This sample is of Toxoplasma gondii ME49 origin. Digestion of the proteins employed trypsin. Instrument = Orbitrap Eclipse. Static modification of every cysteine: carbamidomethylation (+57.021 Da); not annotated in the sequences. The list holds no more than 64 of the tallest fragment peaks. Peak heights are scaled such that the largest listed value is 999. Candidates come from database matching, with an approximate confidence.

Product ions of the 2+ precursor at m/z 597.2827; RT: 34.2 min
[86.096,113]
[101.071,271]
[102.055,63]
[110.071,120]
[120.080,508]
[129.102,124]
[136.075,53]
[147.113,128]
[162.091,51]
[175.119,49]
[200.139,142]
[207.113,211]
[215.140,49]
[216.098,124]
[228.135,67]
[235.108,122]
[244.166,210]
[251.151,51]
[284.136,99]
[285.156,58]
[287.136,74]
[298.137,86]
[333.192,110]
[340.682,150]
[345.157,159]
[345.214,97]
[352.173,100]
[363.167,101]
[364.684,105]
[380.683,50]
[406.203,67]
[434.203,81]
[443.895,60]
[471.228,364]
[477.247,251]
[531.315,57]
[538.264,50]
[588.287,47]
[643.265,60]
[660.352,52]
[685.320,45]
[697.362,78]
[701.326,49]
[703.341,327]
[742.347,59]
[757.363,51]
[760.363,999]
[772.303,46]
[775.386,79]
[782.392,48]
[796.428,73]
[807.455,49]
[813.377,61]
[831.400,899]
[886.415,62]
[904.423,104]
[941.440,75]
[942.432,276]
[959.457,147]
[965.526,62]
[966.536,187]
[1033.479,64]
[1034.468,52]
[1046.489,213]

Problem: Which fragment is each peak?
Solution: {"147.113": "y1 +K", "333.192": "y2 +W", "477.247": "y4 +GS", "703.341": "y6 +PE", "352.173": "y6++", "760.363": "y7 +G", "380.683": "y7++", "831.400": "y8 +A", "959.457": "y9 +Q", "1046.489": "y10 +S", "235.108": "b2 +FS", "363.167": "b3 +Q", "434.203": "b4 +A", "129.102": "y1-H2O", "742.347": "y7-H2O", "941.440": "y9-H2O", "942.432": "y9-NH3", "471.228": "y9-H2O++", "345.157": "b3-H2O", "207.113": "a2", "216.098": "int. SQ", "287.136": "int. SQA", "101.071": "immonium Q", "102.055": "immonium E", "120.080": "immonium F"}

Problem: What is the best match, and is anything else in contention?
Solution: FSQAGPEGSWK
Probability correct: 99%
Probably mixed in: HKDMMLEEDESVTPK/3 at m/z 596.94, with y2 244.166, y3 345.214, y5 531.315, b5 643.265, y6 660.352, y7 775.386, y8 904.423